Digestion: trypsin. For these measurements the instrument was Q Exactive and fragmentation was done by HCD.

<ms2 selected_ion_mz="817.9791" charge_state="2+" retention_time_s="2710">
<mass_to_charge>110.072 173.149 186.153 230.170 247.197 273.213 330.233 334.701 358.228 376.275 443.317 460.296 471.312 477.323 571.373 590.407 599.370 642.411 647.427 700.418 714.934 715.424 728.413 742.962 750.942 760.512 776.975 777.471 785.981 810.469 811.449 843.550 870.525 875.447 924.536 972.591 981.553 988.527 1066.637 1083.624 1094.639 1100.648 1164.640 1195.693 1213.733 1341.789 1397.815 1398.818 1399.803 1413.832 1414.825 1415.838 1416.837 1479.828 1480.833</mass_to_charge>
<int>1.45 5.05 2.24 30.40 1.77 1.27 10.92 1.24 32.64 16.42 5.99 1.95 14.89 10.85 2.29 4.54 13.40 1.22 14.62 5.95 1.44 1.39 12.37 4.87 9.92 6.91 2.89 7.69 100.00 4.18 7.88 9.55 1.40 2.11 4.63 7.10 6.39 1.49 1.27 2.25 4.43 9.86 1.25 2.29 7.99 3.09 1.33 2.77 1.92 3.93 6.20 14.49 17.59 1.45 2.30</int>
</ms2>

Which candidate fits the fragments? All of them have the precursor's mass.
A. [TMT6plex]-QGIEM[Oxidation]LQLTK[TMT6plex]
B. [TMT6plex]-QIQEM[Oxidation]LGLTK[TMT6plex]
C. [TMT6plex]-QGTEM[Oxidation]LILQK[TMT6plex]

Choice B, [TMT6plex]-QIQEM[Oxidation]LGLTK[TMT6plex].

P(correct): 0.99
Identified fragments:
785.981	p-CH4SO++
358.228	b1
230.170	intact tag
376.275	y1
471.312	b2
647.427	y4
599.370	b3
728.413	b4
330.233	a1
477.323	y2
1100.648	y8-CH4SO
843.550	y6-CH4SO
1213.733	y9-CH4SO
811.449	b5-CH4SO
972.591	y7-CH4SO
760.512	y5
981.553	b7-CH4SO
443.317	a2
700.418	a4
924.536	b6-CH4SO
590.407	y3
1094.639	b8-CH4SO
1195.693	b9-CH4SO
571.373	a3
875.447	b5
460.296	y2-NH3
988.527	b6
1164.640	y8